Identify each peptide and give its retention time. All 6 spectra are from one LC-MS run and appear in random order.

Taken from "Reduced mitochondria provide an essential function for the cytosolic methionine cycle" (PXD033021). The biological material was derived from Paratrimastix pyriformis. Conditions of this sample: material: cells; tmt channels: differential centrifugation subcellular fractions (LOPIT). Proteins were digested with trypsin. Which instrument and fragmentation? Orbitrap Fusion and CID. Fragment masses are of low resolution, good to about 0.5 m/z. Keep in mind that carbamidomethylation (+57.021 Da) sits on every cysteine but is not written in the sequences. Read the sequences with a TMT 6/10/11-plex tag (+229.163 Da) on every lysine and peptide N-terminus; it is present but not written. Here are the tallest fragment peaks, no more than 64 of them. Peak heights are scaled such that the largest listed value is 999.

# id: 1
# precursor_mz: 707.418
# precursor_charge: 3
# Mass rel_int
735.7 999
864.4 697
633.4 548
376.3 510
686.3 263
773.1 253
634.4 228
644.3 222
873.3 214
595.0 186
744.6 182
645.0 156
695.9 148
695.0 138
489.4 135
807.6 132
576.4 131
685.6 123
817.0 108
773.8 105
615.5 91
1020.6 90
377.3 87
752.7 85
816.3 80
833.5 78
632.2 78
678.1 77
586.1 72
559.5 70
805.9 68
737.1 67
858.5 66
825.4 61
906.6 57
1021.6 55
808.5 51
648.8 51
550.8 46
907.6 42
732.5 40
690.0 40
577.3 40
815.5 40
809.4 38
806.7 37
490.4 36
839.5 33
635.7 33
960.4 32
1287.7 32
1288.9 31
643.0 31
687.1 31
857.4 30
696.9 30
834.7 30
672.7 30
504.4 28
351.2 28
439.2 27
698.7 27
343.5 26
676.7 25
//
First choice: TFTVEVNPAVTVGSLK [high, 99%]
Interpreted peaks: b12-H2O++ at 735.7; b15-H2O++ at 864.4; y4 at 633.4; y1 at 376.3; b11-H2O++ or b11-NH3++ at 686.3; b13++ at 773.1; y4 13C at 634.4; b10++ at 644.3; b15++ at 873.3; b9++ at 595.0; b12++ at 744.6; b11++ at 695.0; y2 at 489.4; b14-H2O++ or b5 at 807.6; y3 at 576.4; y4-H2O at 615.5; b7 at 1020.6; y1 13C at 377.3; y6 at 833.5; b6 at 906.6; b7 13C at 1021.6; b6 13C at 907.6; y5 at 732.5; y3 13C at 577.3; y6-H2O at 815.5; y2 13C at 490.4; b10 at 1287.7; y6 13C at 834.7
RT: 130.4 min

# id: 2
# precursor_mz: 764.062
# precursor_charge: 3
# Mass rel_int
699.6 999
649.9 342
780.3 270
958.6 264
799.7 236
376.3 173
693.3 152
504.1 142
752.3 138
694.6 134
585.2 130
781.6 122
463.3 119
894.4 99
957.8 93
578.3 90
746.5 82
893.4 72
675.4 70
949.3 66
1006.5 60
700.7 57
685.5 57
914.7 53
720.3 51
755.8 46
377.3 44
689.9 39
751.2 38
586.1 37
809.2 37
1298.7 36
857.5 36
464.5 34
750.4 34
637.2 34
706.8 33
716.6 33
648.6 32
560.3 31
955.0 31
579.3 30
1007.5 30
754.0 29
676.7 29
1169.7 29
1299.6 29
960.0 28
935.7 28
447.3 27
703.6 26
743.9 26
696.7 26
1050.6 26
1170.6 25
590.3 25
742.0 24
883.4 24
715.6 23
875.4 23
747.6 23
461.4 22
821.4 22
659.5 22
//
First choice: FMEIANAYEVLSDDSK [high, 99%]
Interpreted peaks: b10++ at 699.6; b9++ at 649.9; y5 at 780.3; b12++ at 799.7; y1 at 376.3; y4 at 693.3; b8++ at 585.2; y2 at 463.3; y15++ or b15++ at 957.8; y3 at 578.3; y6 at 893.4; y4-H2O at 675.4; b7 at 1006.5; b9 at 1298.7; y2 13C at 464.5; b4 at 750.4; b3 at 637.2; y3-H2O at 560.3; y3 13C at 579.3; b7 13C at 1007.5; b8 at 1169.7; b9 13C at 1299.6; b6 at 935.7; b8 13C at 1170.6; y6-H2O at 875.4; b5 at 821.4
RT: 149.7 min

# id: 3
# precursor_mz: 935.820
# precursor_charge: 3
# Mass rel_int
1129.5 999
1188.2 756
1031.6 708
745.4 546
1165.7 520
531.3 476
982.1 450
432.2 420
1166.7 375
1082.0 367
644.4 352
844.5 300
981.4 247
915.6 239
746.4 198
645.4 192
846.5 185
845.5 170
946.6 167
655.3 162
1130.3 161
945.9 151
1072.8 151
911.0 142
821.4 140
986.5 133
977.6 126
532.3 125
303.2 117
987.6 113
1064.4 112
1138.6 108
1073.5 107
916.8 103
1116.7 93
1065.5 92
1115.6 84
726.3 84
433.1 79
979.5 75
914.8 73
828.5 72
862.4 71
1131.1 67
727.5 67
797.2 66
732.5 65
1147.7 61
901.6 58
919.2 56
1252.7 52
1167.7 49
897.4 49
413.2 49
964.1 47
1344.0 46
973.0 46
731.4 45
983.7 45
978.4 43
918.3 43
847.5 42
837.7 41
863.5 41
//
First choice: TSLLSDMSTPEADLEAAVTLVEQR [high, 99%]
Interpreted peaks: y6 at 745.4; b9 at 1165.7; y4 or b3 at 531.3; y3 at 432.2; b9 13C at 1166.7; y20++ or b19++ at 1082.0; y5 at 644.4; y7 at 844.5; b17++ at 981.4; y8 at 915.6; y6 13C at 746.4; y5 13C at 645.4; b6 at 846.5; y7 13C at 845.5; b16++ at 945.9; b19-H2O++ or y20-H2O++ at 1072.8; y15++ at 821.4; y9 at 986.5; b7 at 977.6; y2 at 303.2; y8 13C at 916.8; y10 at 1115.6; y3 13C at 433.1; b6-H2O at 828.5; b9-H2O at 1147.7; b15-H2O++ at 901.6; y8-H2O at 897.4; b5 at 731.4; b7 13C at 978.4; b6 13C at 847.5
RT: 177.0 min

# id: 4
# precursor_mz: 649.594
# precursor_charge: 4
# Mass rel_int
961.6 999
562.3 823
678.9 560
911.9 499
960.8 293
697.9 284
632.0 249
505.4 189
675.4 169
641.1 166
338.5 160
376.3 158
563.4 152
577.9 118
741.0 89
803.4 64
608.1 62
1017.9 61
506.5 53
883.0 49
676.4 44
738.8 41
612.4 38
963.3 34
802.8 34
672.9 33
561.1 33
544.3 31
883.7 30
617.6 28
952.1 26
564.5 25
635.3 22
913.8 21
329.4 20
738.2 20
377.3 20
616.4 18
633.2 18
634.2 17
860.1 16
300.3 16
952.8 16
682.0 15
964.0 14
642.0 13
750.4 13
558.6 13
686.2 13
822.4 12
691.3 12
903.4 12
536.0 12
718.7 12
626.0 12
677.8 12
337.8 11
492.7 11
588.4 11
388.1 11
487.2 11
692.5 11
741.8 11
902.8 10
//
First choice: EYEVYAIHAGLECGVIGEK [high, 99%]
Interpreted peaks: y3 at 562.3; b15++ at 960.8; y2 at 505.4; y4 at 675.4; y4++ at 338.5; y1 at 376.3; y3 13C at 563.4; y2 13C at 506.5; b13++ at 883.0; y4 13C at 676.4; y3-H2O at 544.3; b15-H2O++ at 952.1; y1 13C at 377.3
RT: 114.2 min

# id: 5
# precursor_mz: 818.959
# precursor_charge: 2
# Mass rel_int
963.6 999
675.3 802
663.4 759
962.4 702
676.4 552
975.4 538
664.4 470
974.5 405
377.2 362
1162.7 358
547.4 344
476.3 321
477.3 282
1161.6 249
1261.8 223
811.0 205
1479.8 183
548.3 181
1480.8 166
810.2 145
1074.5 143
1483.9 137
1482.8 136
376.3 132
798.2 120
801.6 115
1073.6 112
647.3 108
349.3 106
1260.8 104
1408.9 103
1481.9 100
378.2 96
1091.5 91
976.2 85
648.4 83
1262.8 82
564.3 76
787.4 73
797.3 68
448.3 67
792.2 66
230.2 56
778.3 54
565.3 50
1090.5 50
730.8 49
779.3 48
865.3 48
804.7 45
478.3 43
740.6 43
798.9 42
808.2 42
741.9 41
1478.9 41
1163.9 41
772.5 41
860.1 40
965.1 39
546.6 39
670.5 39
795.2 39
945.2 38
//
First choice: FVAQPSDWTK [high, 99%]
Interpreted peaks: b4 at 675.3; y3 at 663.4; y6 at 962.4; b7 at 974.5; b1 at 377.2; b3 at 547.4; b2 at 476.3; y2 at 477.3; y8 at 1161.6; precursor-H2O++ at 810.2; y1 at 376.3; y7-NH3 at 1073.6; a1 at 349.3; y9 at 1260.8; b1 13C at 378.2; a2 at 448.3; y7 at 1090.5; y5 at 865.3; y2 13C at 478.3; b5 at 772.5
RT: 105.1 min

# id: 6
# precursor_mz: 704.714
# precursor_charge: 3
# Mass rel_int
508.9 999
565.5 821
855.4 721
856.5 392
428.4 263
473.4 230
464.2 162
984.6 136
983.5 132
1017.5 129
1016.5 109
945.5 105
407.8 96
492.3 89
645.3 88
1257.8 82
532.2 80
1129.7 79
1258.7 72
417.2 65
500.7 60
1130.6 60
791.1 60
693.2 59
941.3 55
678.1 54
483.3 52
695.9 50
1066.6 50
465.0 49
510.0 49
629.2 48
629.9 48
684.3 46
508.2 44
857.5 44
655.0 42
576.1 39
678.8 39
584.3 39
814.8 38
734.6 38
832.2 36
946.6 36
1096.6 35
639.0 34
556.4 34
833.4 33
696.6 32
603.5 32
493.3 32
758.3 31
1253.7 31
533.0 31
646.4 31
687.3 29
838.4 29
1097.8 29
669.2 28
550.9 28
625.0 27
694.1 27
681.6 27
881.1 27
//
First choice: DNASQSLAIQPILDNAGR [high, 99%]
Interpreted peaks: b8++ at 508.9; b9++ at 565.5; y8 at 855.4; y8 13C at 856.5; y8++ at 428.4; b7++ at 473.4; y9 at 983.5; b8 at 1016.5; b7 at 945.5; y9++ at 492.3; y6 at 645.3; b10 at 1257.8; y5 at 532.2; b9 at 1129.7; b10 13C at 1258.7; y4 at 417.2; b9 13C at 1130.6; b13++ at 791.1; y11++ at 584.3; b7 13C at 946.6; y10 at 1096.6; y5 13C at 533.0; y6 13C at 646.4
RT: 111.9 min